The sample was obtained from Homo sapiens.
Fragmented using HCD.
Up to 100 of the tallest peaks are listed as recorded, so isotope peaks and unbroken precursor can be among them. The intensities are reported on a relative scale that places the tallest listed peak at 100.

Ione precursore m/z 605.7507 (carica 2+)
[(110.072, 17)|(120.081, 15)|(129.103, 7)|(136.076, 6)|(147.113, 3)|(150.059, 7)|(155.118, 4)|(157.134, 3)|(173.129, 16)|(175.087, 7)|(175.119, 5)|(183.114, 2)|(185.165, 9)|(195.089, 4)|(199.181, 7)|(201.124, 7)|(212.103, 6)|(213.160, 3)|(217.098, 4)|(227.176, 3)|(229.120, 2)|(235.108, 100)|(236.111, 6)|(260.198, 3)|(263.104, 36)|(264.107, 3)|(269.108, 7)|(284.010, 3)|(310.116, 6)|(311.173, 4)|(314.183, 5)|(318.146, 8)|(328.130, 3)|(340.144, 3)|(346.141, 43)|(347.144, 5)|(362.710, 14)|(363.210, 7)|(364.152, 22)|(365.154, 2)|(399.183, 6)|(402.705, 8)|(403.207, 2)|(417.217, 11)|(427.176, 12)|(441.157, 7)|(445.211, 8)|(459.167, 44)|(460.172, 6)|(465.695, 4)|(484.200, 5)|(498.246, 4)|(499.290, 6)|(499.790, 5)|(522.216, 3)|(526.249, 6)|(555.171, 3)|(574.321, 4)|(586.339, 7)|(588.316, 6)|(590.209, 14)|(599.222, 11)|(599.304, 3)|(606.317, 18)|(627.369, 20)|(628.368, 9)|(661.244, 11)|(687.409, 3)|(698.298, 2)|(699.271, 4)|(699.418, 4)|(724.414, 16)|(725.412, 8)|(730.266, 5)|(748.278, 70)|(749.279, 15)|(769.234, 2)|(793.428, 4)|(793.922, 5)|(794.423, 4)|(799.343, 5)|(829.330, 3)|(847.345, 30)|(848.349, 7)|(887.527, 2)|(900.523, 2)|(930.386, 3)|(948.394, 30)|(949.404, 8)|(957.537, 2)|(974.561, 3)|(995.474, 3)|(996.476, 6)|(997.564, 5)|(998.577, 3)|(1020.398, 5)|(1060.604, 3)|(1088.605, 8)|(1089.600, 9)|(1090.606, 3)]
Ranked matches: {"DFTVSAMHGDM": "confident, 99%"}
Mods: none
Share of listed intensity explained: 62%
Protein match: Eukaryotic initiation factor 4A-I (EIF4A1, P60842)
Taxon: Homo sapiens
Order taken from the database: D1-F2, H8-D10
Peak identities:
150.059 → y1
459.167 → y4
590.209 → y5
661.244 → y6
748.278 → y7
847.345 → y8
948.394 → y9
263.104 → b2
364.152 → b3
441.157 → y4-18
730.266 → y7-18
829.330 → y8-18
930.386 → y9-18
465.695 → y9-18^2
346.141 → b3-18
445.211 → b4-18
522.216 → b10-18^2
235.108 → a2
173.129 → int(TV-28)
183.114 → int(TV-18)
195.089 → int(HG)
201.124 → int(TV)
269.108 → int(MH)
310.116 → int(HGD)
340.144 → int(AMH)
427.176 → int(SAMH)
110.072 → immonium H
120.081 → immonium F
236.111 → a2+i
264.107 → b2+i
347.144 → b3-18+i
365.154 → b3+i
460.172 → y4+i
749.279 → y7+i
848.349 → y8+i
949.404 → y9+i